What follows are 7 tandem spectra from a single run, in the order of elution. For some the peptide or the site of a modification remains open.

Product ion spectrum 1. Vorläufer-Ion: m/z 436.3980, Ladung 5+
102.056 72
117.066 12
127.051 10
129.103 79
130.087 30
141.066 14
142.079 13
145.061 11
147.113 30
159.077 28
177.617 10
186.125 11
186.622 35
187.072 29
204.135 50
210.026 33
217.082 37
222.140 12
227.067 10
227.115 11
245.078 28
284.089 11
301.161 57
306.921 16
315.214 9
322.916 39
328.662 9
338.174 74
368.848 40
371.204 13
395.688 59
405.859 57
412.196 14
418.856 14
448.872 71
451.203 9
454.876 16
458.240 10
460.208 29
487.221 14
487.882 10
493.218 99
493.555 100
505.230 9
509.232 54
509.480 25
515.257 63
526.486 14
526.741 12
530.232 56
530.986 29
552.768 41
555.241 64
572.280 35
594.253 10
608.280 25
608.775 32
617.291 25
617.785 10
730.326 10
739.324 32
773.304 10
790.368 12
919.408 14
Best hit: GSRVDGEDEEGKEDGREEGK
Posterior probability: 0.99
Other candidates: none found
Modifications: none
Elemental formula: C84H136N28O40
Precursor neutral mass: 2176.954 Da
Peak labels:
m/z 102.056: imm(E)
m/z 117.066: a2
m/z 127.051: b2-H2O
m/z 129.103: y1-H2O
m/z 130.087: y1-NH3
m/z 142.079: b3-H2O²⁺
m/z 145.061: b2
m/z 147.113: y1
m/z 159.077: GE-CO internal
m/z 186.125: y2-H2O
m/z 187.072: GE internal
m/z 204.135: y2
m/z 217.082: ED-CO internal
m/z 227.067: ED-H2O internal
m/z 245.078: ED internal
m/z 301.161: b3
m/z 338.174: y6²⁺
m/z 368.848: y10³⁺
m/z 371.204: RVD internal
m/z 395.688: y7²⁺
m/z 451.203: y8-H2O²⁺
m/z 454.876: y12³⁺
m/z 460.208: y8²⁺
m/z 493.218: y13³⁺
m/z 493.555: y13³⁺ 13C
m/z 515.257: b5
m/z 552.768: y10²⁺
m/z 555.241: y15³⁺
m/z 572.280: b6
m/z 608.280: y11-H2O²⁺
m/z 608.775: y11-NH3²⁺
m/z 617.291: y11²⁺
m/z 730.326: y13-H2O²⁺
m/z 739.324: y13²⁺
m/z 790.368: y7
m/z 919.408: y8

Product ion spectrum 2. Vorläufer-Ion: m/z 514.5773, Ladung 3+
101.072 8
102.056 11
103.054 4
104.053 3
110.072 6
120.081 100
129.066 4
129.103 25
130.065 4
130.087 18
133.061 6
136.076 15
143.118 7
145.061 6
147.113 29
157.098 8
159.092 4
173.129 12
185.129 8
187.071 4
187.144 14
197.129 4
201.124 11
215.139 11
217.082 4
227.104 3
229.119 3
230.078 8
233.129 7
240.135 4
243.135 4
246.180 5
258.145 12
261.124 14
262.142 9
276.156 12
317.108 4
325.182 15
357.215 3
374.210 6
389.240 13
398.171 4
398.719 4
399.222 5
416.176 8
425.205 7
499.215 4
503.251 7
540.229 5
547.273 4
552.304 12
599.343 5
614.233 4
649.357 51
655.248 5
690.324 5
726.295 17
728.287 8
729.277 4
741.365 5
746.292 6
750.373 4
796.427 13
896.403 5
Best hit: VGSGDTN(deam)NFPYLEK
Posterior probability: 0.55
Other candidates: VGSGDTNN(deam)FPYLEK, probability 0.45
The peaks do not settle the modification site.
Precursor neutral mass: 1540.710 Da
Peak labels (best match):
m/z 102.056: imm(E)
m/z 120.081: imm(F)
m/z 129.103: a2
m/z 130.087: y1-NH3
m/z 136.076: imm(Y)
m/z 145.061: GS internal
m/z 147.113: y1
m/z 157.098: b2
m/z 215.139: LE-CO internal
m/z 217.082: DT internal
m/z 230.078: N(deam)N internal
m/z 233.129: PY-CO internal
m/z 243.135: LE internal
m/z 258.145: y2-H2O
m/z 261.124: PY internal
m/z 276.156: y2
m/z 317.108: GSGD internal
m/z 325.182: y5²⁺
m/z 374.210: PYL internal
m/z 389.240: y3
m/z 398.171: b5-H2O
m/z 398.719: y6²⁺
m/z 416.176: b5
m/z 499.215: b6-H2O
m/z 503.251: PYLE internal
m/z 552.304: y4
m/z 649.357: y5
m/z 728.287: b8-H2O
m/z 746.292: b8
m/z 796.427: y6

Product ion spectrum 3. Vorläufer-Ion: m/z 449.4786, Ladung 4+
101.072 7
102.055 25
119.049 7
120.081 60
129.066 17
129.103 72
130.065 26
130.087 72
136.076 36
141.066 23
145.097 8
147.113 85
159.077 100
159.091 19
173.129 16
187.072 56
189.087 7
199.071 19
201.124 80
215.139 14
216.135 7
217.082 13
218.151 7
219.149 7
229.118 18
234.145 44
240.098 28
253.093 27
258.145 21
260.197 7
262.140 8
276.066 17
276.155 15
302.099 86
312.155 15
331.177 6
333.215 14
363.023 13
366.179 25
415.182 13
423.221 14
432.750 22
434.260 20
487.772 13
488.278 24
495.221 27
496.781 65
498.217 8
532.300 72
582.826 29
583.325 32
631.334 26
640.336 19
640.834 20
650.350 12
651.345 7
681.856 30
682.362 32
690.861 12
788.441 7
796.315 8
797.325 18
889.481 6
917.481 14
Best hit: DADLTDTAQTRALFEK
Posterior probability: 0.99
Other candidates: none found
Modifications: none
Elemental formula: C76H123N21O29
Precursor neutral mass: 1793.885 Da
Peak labels:
m/z 101.072: imm(Q)
m/z 102.055: imm(E)
m/z 120.081: imm(F)
m/z 129.103: y1-H2O
m/z 130.087: y1-NH3
m/z 147.113: y1
m/z 159.077: a2
m/z 187.072: b2
m/z 189.087: TD-CO internal
m/z 199.071: TD-H2O internal
m/z 201.124: DL-CO internal
m/z 215.139: LT internal
m/z 217.082: TD internal
m/z 229.118: DL internal
m/z 258.145: y2-H2O
m/z 276.155: y2
m/z 302.099: b3
m/z 415.182: b4
m/z 423.221: y3
m/z 432.750: y7²⁺
m/z 487.772: y8-H2O²⁺
m/z 496.781: y8²⁺
m/z 498.217: b5-H2O
m/z 532.300: y9²⁺
m/z 582.826: y10²⁺
m/z 583.325: y10²⁺ 13C
m/z 631.334: y11-H2O²⁺
m/z 640.336: y11²⁺
m/z 640.834: y11²⁺ 13C
m/z 681.856: y12-H2O²⁺
m/z 682.362: y12-H2O²⁺ 13C
m/z 690.861: y12²⁺

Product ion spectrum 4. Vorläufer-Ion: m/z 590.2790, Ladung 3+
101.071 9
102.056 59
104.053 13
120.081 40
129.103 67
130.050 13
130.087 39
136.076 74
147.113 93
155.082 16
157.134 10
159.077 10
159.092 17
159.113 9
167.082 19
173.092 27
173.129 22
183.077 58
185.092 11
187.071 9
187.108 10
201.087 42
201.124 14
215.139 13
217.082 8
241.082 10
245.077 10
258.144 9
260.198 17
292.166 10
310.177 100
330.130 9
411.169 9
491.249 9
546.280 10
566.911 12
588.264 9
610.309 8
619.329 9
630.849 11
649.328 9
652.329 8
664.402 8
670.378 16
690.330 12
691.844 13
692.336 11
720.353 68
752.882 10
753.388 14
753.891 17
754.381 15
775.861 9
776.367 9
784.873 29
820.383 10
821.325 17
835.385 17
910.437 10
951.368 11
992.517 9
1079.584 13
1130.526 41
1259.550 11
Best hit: (ac)-SAEGYQYRALYDYK
Posterior probability: 0.99
Other candidates: none found
Modifications: acetylation on the N-terminus
Elemental formula: C81H113N19O26
Precursor neutral mass: 1767.815 Da
Peak labels:
m/z 101.071: imm(Q)
m/z 102.056: a1
m/z 129.103: y1-H2O
m/z 130.050: b1
m/z 130.087: y1-NH3
m/z 136.076: imm(Y)
m/z 147.113: y1
m/z 159.077: EG-CO internal
m/z 173.092: a2
m/z 183.077: b2-H2O
m/z 187.071: EG internal
m/z 201.087: b2
m/z 292.166: y2-H2O
m/z 310.177: y2
m/z 330.130: b3
m/z 546.280: y8²⁺
m/z 588.264: y4
m/z 610.309: y9²⁺
m/z 691.844: y10²⁺
m/z 720.353: y11²⁺
m/z 754.381: y6-H2O
m/z 775.861: y12-H2O²⁺
m/z 776.367: y12-NH3²⁺
m/z 784.873: y12²⁺

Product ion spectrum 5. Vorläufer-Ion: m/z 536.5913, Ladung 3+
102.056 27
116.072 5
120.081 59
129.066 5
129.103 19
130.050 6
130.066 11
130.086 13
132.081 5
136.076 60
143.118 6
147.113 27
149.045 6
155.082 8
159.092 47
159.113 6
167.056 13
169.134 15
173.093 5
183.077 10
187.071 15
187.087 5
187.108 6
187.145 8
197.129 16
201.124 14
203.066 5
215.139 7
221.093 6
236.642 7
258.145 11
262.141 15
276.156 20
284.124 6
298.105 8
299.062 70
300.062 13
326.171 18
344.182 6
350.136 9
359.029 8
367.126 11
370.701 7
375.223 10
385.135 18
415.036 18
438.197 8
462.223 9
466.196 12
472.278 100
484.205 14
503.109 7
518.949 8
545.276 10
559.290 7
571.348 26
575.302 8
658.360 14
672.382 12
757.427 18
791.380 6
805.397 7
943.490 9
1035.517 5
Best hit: EADSVYGEWVPVEK
Posterior probability: 0.99
Other candidates: none found
Modifications: none
Elemental formula: C73H106N16O25
Precursor neutral mass: 1606.752 Da
Peak labels:
m/z 102.056: a1
m/z 129.103: y1-H2O
m/z 130.086: y1-NH3
m/z 136.076: imm(Y)
m/z 147.113: y1
m/z 159.092: imm(W)
m/z 159.113: SV-CO internal
m/z 169.134: VP-CO internal
m/z 173.093: a2
m/z 183.077: b2-H2O
m/z 187.071: AD internal
m/z 187.108: SV internal
m/z 197.129: VP internal
m/z 203.066: DS internal
m/z 221.093: YG internal
m/z 236.642: y4²⁺
m/z 258.145: y2-H2O
m/z 276.156: y2
m/z 298.105: b3-H2O
m/z 326.171: PVE internal
m/z 350.136: YGE internal
m/z 370.701: y6-NH3²⁺
m/z 375.223: y3
m/z 385.135: b4-H2O
m/z 472.278: y4
m/z 484.205: b5-H2O
m/z 571.348: y5
m/z 757.427: y6
m/z 943.490: y8

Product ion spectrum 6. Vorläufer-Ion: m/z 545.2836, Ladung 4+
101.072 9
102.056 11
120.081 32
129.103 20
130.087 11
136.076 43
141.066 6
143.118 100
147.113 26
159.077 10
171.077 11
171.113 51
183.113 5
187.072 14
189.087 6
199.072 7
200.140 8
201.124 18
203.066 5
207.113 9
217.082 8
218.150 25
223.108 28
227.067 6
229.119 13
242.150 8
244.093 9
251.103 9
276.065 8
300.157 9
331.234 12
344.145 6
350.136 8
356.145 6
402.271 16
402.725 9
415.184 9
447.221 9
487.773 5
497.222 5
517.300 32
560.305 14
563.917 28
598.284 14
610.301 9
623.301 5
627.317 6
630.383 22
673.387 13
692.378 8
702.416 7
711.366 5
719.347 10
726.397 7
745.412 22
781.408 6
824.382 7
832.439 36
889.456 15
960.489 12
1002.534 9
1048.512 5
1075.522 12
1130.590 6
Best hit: AVADYVRNIQDTSDLDAIAK
Posterior probability: 0.99
Other candidates: none found
Modifications: none
Elemental formula: C93H152N26O34
Precursor neutral mass: 2177.105 Da
Peak labels:
m/z 101.072: imm(Q)
m/z 129.103: y1-H2O
m/z 130.087: y1-NH3
m/z 136.076: imm(Y)
m/z 143.118: a2
m/z 147.113: y1
m/z 159.077: AD-CO internal
m/z 171.077: TS-H2O internal
m/z 171.113: b2
m/z 187.072: AD internal
m/z 189.087: TS internal
m/z 199.072: DT-H2O internal
m/z 200.140: y2-H2O
m/z 201.124: y2-NH3
m/z 203.066: SD internal
m/z 217.082: DT internal
m/z 218.150: y2
m/z 229.119: DL internal
m/z 242.150: b3
m/z 244.093: QD internal
m/z 300.157: LDA internal
m/z 331.234: y3
m/z 344.145: DLD internal
m/z 350.136: ADY internal
m/z 402.271: y4
m/z 415.184: DLDA internal
m/z 517.300: y5
m/z 630.383: y6
m/z 745.412: y7
m/z 832.439: y8
m/z 889.456: b8
m/z 1002.534: b9
m/z 1048.512: y10
m/z 1130.590: b10

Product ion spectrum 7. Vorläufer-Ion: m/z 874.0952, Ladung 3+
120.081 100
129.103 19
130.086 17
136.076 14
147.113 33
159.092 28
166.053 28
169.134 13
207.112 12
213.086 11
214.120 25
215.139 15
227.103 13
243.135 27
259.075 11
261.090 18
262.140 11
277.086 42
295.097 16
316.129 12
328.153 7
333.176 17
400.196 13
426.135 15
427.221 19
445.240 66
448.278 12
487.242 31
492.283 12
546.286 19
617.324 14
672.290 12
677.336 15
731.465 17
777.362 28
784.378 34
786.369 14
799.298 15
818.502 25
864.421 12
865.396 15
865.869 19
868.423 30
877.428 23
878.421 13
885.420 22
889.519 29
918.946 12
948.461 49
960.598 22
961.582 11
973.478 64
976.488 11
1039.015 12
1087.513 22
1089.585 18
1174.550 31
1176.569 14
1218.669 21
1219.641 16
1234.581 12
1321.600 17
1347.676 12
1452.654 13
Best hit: LEDPTEVTPGLSFFNPVC(cam)ATPNSK
Posterior probability: 0.90
Other candidates: none found
Modifications: carbamidomethylation on C18
Elemental formula: C116H178N28O39S
Precursor neutral mass: 2619.264 Da
Peak labels:
m/z 120.081: imm(F)
m/z 129.103: y1-H2O
m/z 130.086: y1-NH3
m/z 147.113: y1
m/z 213.086: DP internal
m/z 214.120: y4-H2O²⁺
m/z 215.139: a2
m/z 243.135: b2
m/z 328.153: PTE internal
m/z 427.221: PTEV internal
m/z 445.240: y4
m/z 487.242: y9²⁺
m/z 546.286: y5
m/z 617.324: y6
m/z 777.362: y7
m/z 784.378: b7
m/z 868.423: y16²⁺
m/z 885.420: b8
m/z 918.946: y17²⁺
m/z 973.478: y9
m/z 1087.513: y10
m/z 1234.581: y11

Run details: The sample originates from Homo sapiens. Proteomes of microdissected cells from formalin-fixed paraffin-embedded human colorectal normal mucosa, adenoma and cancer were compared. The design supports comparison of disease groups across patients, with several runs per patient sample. Experimental condition: material: colorectal tissue, microdissected cells (FFPE); clinical group: adenoma. Enzyme: trypsin. Acquired with HCD fragmentation.